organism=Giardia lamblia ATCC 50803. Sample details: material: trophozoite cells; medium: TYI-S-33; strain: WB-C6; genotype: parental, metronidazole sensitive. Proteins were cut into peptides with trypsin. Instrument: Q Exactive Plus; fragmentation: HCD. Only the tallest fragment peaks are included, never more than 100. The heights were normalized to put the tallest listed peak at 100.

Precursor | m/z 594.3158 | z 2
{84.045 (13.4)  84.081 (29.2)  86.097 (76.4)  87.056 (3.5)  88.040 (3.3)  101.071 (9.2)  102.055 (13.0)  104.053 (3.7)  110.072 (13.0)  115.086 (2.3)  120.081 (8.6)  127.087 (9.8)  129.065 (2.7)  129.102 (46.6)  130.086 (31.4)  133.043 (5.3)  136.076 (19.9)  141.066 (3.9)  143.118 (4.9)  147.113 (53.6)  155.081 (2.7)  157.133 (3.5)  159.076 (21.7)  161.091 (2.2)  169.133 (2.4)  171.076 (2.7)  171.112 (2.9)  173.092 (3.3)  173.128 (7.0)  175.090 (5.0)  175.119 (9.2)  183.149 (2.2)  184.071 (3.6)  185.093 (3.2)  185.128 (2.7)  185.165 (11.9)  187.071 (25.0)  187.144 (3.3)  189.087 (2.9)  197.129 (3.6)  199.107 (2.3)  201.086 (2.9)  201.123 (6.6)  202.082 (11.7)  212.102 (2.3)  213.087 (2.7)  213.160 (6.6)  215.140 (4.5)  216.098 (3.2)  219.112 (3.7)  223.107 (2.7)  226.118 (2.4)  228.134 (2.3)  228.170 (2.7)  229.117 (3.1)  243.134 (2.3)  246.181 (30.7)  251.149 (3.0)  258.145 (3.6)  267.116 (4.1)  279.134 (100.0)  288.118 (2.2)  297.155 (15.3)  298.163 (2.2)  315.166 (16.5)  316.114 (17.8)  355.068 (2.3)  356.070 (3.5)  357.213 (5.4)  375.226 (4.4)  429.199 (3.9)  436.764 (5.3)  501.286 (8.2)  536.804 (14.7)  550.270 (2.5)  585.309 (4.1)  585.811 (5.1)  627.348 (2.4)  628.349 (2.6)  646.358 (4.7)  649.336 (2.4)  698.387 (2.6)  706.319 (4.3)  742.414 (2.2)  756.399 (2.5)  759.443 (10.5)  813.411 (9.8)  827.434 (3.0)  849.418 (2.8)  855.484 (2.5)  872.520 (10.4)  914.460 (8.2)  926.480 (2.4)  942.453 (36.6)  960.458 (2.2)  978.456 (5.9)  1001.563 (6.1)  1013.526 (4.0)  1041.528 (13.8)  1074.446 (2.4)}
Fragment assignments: 147.113 y1 +K | 246.181 y2 +V | 375.226 y3 +E | 646.358 y5 +RD | 759.443 y6 +L | 872.520 y7 +L | 436.764 y7++ | 1001.563 y8 +E | 501.286 y8++ | 536.804 y9++ +A | 187.071 b2 +DA | 316.114 b3 +E | 429.199 b4 +L | 698.387 b6 +LR | 813.411 b7 +D | 942.453 b8 +E | 1041.528 b9 +V | 129.102 y1-H2O | 130.086 y1-NH3 | 228.170 y2-H2O | 357.213 y3-H2O | 315.166 y5-NH3++ | 742.414 y6-NH3 | 88.040 a1 | 159.076 a2 | 288.118 a3 | 914.460 a8 | 1013.526 a9 | 585.309 precursor-H2O++ | 173.092 internal-AE-CO | 201.086 internal-AE | 201.123 internal-EV-CO | 215.140 internal-EL-CO | 229.117 internal-EV | 243.134 internal-EL | 84.045 imm(E-H2O) | 84.081 imm(K-NH3) | 86.097 imm(L/I) | 102.055 imm(E) | 585.811 precursor-H2O++ isotope
Possible identities: {"DAELLRDEVK": 0.99}
Modified residues: none; Mass error: -2.0 ppm; Intensity explained: 61%; Protein match: Ankyrin repeat protein 1 (GL50803_0017551, A8BPT2); Position in protein: 443-452; Organism: Giardia intestinalis; Precursor neutral mass: 1186.617 Da